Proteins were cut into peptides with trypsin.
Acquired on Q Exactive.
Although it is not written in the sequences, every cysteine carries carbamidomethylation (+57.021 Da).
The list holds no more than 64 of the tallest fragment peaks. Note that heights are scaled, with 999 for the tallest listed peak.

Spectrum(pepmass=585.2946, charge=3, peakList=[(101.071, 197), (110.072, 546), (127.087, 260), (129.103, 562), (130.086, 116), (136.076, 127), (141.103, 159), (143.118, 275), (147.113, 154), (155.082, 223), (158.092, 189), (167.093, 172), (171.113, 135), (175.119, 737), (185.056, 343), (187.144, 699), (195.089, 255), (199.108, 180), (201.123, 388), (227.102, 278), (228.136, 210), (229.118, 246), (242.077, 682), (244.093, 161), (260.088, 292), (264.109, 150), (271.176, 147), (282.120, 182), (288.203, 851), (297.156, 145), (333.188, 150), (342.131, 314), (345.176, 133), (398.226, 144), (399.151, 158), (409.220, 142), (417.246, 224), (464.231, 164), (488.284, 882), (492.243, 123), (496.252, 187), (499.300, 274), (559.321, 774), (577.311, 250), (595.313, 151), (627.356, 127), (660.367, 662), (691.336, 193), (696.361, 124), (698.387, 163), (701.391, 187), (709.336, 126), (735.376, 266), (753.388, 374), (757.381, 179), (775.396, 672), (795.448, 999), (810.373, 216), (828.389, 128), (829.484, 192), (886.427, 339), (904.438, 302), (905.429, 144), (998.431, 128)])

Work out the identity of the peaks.
175.119 y1, 288.203 y2, 417.246 y3, 488.284 y4, 559.321 y5, 660.367 y6, 775.396 y7, 904.438 y8, 409.220 b4, 496.252 b5, 753.388 b8, 158.092 y1-NH3, 271.176 y2-NH3, 757.381 y7-H2O, 886.427 y8-H2O, 492.243 y9-H2O^2, 577.311 b6-H2O, 735.376 b8-H2O, 187.144 a2, 127.087 internal GP-CO, 143.118 internal IG-CO, 155.082 internal GP, 167.093 internal GH-CO, 171.113 internal IG, 195.089 internal GH, 199.108 internal PE-CO, 201.123 internal VT, 227.102 internal PE, 264.109 internal GHS-H2O, 282.120 internal GHS, 342.131 internal PED, 345.176 internal SVTG, 399.151 internal GPED, 110.072 imm(H)

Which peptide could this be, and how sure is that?
TIGHSVTGPEDTAAELR
Est. probability: 99%

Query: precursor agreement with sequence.
Using the theoretical m/z of 585.2954, one obtains an error of -1.3 ppm.

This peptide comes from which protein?
Phosphomannomutase (sec53, Q7SCR9), residues 252 to 268.

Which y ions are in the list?
y1, y2, y3, y4, y5, y6, y7 and y8.

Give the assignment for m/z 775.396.
It is y7 at m/z 775.396: the last 7 residues (DTAAELR), charge 1+.